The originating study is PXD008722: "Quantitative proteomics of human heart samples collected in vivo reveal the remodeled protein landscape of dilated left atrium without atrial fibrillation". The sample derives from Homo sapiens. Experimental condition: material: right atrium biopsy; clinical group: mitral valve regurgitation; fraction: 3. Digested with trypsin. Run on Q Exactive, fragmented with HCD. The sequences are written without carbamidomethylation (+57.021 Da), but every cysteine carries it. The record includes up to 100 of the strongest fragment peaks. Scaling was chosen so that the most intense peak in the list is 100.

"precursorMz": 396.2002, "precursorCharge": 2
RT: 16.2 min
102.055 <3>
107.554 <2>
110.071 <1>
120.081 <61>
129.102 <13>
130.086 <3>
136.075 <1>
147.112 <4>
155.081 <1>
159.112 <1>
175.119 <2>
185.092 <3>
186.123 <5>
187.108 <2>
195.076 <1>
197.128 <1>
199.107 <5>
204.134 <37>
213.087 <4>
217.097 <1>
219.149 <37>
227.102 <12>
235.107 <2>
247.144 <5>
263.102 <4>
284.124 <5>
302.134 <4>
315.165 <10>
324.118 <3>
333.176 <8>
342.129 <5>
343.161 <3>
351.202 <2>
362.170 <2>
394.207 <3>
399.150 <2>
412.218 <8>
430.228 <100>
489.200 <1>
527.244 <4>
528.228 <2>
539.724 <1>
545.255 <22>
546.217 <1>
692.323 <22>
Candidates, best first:
* VFDPEGK [99%]
PTMs: none | Molecular formula: C36H54N8O12 | Calculated monoisotopic mass: 790.3861 Da | Precursor error: -0.3 ppm | Share of listed intensity explained: 94% | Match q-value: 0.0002 | Protein match: Myosin regulatory light chain 2, ventricular/cardiac muscle isoform (MYL2, P10916) | Species: Homo sapiens
Explained peaks:
* 102.06 = imm(E)
* 120.08 = imm(F)
* 129.10 = y1-H2O
* 130.09 = y1-NH3
* 147.11 = y1
* 185.09 = int DP-CO
* 186.12 = y2-H2O
* 187.11 = y2-NH3
* 199.11 = int PE-CO
* 204.13 = y2
* 213.09 = int DP
* 219.15 = a2
* 227.10 = int PE
* 235.11 = int FD-CO
* 247.14 = b2
* 263.10 = int FD
* 284.12 = int PEG
* 315.17 = y3-H2O
* 324.12 = int DPE-H2O
* 333.18 = y3
* 342.13 = int DPE
* 362.17 = b3
* 399.15 = int DPEG
* 412.22 = y4-H2O
* 430.23 = y4
* 489.20 = int FDPE
* 527.24 = y5-H2O
* 528.23 = y5-NH3
* 545.26 = y5
* 692.32 = y6